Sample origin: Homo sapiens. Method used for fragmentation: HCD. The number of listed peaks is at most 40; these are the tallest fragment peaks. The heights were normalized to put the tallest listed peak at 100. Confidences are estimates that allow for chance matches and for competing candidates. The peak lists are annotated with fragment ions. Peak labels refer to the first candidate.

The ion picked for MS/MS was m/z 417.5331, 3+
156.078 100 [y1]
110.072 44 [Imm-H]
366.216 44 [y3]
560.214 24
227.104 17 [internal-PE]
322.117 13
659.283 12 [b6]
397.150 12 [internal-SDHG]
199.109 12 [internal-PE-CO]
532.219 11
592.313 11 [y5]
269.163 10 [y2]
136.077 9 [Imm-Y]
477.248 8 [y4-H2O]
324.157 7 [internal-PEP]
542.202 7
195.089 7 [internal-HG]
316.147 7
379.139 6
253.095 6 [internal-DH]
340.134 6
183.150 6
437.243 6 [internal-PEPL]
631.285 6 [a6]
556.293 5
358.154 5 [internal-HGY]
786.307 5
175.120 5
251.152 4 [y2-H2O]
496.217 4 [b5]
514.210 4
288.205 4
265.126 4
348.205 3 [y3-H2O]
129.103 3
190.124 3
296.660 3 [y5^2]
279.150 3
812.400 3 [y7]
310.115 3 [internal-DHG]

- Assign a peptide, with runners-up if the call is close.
  VSDHGYPEPLH
Probability correct: 0.99

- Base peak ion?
  m/z 156.078, ion y1, the last residue (H), charge 1+.

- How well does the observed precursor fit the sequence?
  Against the calculated m/z of 417.5315, the error is +3.8 ppm.

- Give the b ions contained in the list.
  b5 and b6.